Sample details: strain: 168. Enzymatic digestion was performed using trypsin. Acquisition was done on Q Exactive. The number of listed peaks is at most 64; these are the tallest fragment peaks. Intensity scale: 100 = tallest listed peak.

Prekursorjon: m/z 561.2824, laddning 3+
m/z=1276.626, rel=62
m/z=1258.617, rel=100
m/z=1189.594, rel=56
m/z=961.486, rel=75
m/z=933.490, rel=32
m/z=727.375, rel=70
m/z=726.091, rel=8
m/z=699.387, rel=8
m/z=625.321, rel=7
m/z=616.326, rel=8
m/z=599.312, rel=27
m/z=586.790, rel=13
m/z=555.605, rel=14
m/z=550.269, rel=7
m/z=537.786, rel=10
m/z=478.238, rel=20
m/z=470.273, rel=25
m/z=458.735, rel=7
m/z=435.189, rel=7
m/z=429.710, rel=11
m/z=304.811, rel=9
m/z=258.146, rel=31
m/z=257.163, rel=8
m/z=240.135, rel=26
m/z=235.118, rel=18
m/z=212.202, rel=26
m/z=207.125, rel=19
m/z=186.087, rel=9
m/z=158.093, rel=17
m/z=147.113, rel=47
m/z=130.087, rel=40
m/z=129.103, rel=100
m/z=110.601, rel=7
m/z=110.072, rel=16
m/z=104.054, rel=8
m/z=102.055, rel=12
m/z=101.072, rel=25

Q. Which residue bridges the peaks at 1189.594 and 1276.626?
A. The peaks are 87.032 apart, matching serine (S) with residue mass 87.032.

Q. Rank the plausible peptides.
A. RLAEEQPHIDSMQK, 0.99

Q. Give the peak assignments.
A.
imm. Q: 101.072
imm. E: 102.055
imm. M: 104.054
imm. H: 110.072
y1-H2O: 129.103
y1-NH3: 130.087
y1: 147.113
internal PH-CO: 207.125
internal PH: 235.118
y2-H2O: 257.163
y2-NH3: 258.146
y7++: 429.710
b4: 470.273
y8++: 478.238
b9++: 537.786
parent-NH3+++: 555.605
b10-NH3++: 586.790
b5: 599.312
b6: 727.375
a8: 933.490
b8: 961.486
b10: 1189.594
b11-H2O: 1258.617
b11: 1276.626

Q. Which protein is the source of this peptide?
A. Nuclease SbcCD subunit C (sbcC, O06714), residues 265 to 278.

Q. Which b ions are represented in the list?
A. b4, b5, b6, b8, b9, b10 and b11.

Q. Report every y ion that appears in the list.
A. y1, y7 and y8.

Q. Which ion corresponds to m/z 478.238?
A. m/z 478.238 corresponds to y8++, i.e. the last 8 residues (PHIDSMQK), charge 2+.